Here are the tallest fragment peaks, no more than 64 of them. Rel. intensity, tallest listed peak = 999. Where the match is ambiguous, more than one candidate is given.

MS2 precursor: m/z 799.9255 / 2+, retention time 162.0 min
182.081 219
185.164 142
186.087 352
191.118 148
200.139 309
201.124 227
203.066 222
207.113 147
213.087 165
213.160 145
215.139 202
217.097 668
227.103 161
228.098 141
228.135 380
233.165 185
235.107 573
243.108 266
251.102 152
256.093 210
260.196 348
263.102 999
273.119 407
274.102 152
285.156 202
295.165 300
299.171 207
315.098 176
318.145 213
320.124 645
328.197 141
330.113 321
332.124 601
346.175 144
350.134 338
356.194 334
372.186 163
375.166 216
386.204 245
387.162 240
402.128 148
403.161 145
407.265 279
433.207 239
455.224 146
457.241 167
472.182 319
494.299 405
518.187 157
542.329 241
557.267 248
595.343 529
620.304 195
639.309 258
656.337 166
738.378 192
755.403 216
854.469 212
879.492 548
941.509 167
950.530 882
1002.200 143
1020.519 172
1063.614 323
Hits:
* GINSNAVVVSYSLLY [90%]
Precursor mass error: +0.8 ppm
Share of listed intensity explained: 13%
Bond coverage: 9 of 14
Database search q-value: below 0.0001
From protein: Acyloxyacyl hydrolase (CT2270, Q8KA97)
Species: Chlorobaculum tepidum
Precursor neutral mass: 1597.836 Da
Residues whose order the peaks leave open: G1-N3, N5-A6, Y11-L13
Fragment annotation:
y_1	182.081
b_3	285.156
y_2	295.165
b_4	372.186
b_6	557.267
b_7-NH3	639.309
b_7	656.337
b_8-NH3	738.378
b_8	755.403
b_9	854.469
b_10	941.509

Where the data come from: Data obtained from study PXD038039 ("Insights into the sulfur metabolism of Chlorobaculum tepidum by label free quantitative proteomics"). Source species: Chlorobaculum tepidum TLS. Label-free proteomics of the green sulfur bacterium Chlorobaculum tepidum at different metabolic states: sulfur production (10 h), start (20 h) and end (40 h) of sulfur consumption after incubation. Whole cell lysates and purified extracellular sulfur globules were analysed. Sample conditions: material: whole cell lysate; time: 20 hours post incubation. The protease used was trypsin. The experiment used HCD for fragmentation.